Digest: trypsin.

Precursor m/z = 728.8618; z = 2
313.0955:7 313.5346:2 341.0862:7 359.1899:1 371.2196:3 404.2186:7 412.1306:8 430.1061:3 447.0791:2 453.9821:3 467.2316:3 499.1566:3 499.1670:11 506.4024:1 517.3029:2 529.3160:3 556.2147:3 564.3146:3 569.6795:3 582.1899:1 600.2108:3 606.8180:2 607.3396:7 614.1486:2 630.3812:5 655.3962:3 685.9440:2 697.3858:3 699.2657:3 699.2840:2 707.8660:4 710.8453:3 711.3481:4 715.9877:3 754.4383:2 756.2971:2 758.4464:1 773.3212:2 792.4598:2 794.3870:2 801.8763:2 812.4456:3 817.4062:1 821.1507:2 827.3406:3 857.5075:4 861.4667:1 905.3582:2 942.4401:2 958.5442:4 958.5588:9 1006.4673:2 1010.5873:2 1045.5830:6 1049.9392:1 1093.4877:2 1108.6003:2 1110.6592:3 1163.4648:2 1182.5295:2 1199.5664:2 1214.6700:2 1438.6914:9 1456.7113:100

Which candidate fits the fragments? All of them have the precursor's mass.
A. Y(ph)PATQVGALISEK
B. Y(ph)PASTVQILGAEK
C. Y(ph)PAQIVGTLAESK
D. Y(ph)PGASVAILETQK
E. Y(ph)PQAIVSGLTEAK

The answer is B.

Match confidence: 99%
Marked peaks: 1456.71 (p), 958.56 (y9), 412.13 (b3), 313.10 (a2), 607.34 (y12++), 341.09 (b2), 404.22 (y4), 1045.58 (y10), 630.38 (y6), 857.51 (y8), 499.16 (b4), 827.34 (b7), 600.21 (b5), 699.28 (b6), 517.30 (y5), 1093.49 (b10-NH3), 758.45 (y7), 582.19 (b5-H2O)